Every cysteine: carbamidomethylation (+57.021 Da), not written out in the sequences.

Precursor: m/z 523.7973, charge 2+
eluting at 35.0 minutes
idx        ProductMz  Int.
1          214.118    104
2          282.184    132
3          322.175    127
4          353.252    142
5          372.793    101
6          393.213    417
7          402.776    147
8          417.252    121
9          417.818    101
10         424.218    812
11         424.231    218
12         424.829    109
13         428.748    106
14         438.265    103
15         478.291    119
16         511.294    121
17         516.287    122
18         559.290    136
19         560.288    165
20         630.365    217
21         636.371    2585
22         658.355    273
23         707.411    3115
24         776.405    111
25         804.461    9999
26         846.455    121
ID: ELPALVGGYK (90%)
PTMs: none; Precursor mass error: -0.7 ppm; Matched intensity: 87%; Protein's organism: Caulobacter vibrioides; Precursor neutral mass: 1045.580 Da; Residues the ladder does not order: E1-L2, L5-V6, G7-K10
Peak labels: 424.218: y4; 636.371: y6; 707.411: y7; 804.461: y8; 322.175: b3-H2O; 393.213: b4-H2O; 214.118: int. VGG

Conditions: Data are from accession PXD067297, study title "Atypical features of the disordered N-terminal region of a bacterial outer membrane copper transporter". Source species: Caulobacter vibrioides NA1000. Peptides were produced with trypsin as the protease. Data acquired on timsTOF Pro.